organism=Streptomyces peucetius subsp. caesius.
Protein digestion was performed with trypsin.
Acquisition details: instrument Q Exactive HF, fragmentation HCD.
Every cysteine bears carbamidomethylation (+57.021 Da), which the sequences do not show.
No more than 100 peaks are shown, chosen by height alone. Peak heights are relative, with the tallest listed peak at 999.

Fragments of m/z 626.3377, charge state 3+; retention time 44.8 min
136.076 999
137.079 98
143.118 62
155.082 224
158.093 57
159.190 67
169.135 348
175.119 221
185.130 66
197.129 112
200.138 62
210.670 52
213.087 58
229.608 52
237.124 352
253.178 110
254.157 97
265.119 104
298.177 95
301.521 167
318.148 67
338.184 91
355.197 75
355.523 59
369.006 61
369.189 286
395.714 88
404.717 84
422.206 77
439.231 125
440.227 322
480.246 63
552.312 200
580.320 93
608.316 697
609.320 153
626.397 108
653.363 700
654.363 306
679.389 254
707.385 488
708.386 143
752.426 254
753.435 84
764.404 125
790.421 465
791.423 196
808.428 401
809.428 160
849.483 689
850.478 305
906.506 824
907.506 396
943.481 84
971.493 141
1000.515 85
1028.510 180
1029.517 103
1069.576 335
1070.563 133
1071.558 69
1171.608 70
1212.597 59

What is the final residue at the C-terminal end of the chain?
It is arginine (R).

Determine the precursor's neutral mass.
The neutral mass is 1875.991 Da, from (m/z − 1.00728) × 3.

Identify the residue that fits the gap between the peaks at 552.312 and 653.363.
Taking the difference yields 101.051, in agreement with threonine (T), residue mass 101.048.

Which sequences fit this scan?
RPDAPAVTYGPVTLTYR 99%

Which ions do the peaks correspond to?
* 136.08 = immonium Y
* 137.08 = immonium Y 13C
* 155.08 = int. GP
* 158.09 = y1-NH3
* 169.14 = int. PV-CO
* 175.12 = y1
* 197.13 = int. PV
* 213.09 = int. PD
* 237.12 = int. TY-CO
* 254.16 = b2
* 265.12 = int. TY
* 298.18 = int. PVT
* 318.15 = int. YGP
* 338.18 = y2
* 355.20 = int. GPVT
* 369.19 = b3
* 395.71 = b8-H2O++
* 404.72 = b8++
* 422.21 = y3-NH3
* 439.23 = y3
* 440.23 = b4
* 552.31 = y4
* 580.32 = a6
* 608.32 = b6
* 609.32 = b6 13C
* 653.36 = y5
* 654.36 = y5 13C
* 679.39 = a7
* 707.39 = b7
* 708.39 = b7 13C
* 752.43 = y6
* 753.44 = y6 13C
* 790.42 = b8-H2O
* 791.42 = b8-H2O 13C
* 808.43 = b8
* 809.43 = b8 13C
* 849.48 = y7
* 906.51 = y8
* 907.51 = y8 13C
* 971.49 = b9
* 1028.51 = b10
* 1029.52 = b10 13C
* 1069.58 = y9

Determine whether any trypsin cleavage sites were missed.
No, none.

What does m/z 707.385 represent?
Ion: b7. m/z: 707.385. Corresponds to the first 7 residues (RPDAPAV), charge 1+.

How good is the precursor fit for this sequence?
The error is +3.7 ppm relative to the theoretical m/z of 626.3354.

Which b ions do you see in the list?
b2, b3, b4, b6, b7, b8, b9 and b10.